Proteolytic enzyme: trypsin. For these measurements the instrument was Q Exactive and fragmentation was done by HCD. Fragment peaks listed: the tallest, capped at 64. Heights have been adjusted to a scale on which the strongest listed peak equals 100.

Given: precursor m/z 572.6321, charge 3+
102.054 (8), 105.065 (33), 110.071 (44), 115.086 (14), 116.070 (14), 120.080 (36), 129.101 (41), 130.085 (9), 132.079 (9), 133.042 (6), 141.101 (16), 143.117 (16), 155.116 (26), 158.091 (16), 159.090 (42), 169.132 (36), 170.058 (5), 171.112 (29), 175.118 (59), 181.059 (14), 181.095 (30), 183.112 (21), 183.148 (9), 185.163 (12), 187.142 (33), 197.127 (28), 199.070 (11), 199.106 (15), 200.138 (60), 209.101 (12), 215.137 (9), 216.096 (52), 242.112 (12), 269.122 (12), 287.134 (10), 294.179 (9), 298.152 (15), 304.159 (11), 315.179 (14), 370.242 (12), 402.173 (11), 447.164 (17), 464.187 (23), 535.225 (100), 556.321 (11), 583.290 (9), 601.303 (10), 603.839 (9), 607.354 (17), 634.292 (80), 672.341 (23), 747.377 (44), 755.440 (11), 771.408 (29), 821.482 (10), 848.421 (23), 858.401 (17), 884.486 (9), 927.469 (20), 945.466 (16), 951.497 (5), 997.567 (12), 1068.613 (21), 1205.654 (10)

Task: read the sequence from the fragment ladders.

Precursor m/z = 572.6321, charge = 3+, neutral mass = 1714.874 Da.

y ladder, read from the C-terminal end, beginning with water plus a proton (19.018):
y1 175.118: +156.100 = R
y2 304.159: +129.041 = E
y3 464.187: +160.028 = C(+57.02)
y4 535.225: +71.038 = A
y5 634.292: +99.067 = V
y6 747.377: +113.085 = L/I
y7 848.421: +101.044 = T
y8 945.466: +97.045 = P
From the final y ion to the whole peptide (MH+): 770.42 = an unread stretch

Starting from a proton (1.007), the b series reads from the N-terminus:
b2 216.096: +215.089 = possibly N + T, or Q + S
b3 402.173: +186.077 = W
b5 601.303: +199.130 = possibly A + K
b6 672.341: +71.038 = A
b7 771.408: +99.067 = V

Putting the steps together: [215.089 Da]W[199.130 Da]AVPTLVAC[Carbamidomethyl]ER. This is not a full sequence. L = Leu or Ile.

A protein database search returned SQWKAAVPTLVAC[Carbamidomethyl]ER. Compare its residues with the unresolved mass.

215.089 Da is SQ, whose residues add up to 215.091.
199.130 Da is KA, whose residues add up to 199.132.
Total: 1714.882 Da calculated, 1714.874 Da from the precursor.

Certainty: 0.99
Peak assignments: {"immonium E": 102.054, "immonium C(cam)": 133.042, "internal-AV-28": 143.117, "y1-17": 158.091, "immonium W": 159.090, "internal-VP-28": 169.132, "internal-AV": 171.112, "y1": 175.118, "internal-PT-18": 181.095, "internal-TL-28": 187.142, "internal-VP": 197.127, "b2-17": 199.070, "internal-PT": 199.106, "internal-KA": 200.138, "internal-TL": 215.137, "b2": 216.096, "y2-17": 287.134, "y2": 304.159, "internal-WK": 315.179, "internal-KAAV": 370.242, "b3": 402.173, "y3-17": 447.164, "y3": 464.187, "y4": 535.225, "b5-18": 583.290, "b5": 601.303, "y5": 634.292, "b6": 672.341, "y6": 747.377, "b7": 771.408, "y7": 848.421, "y8-18": 927.469, "y8": 945.466, "b9-18": 951.497}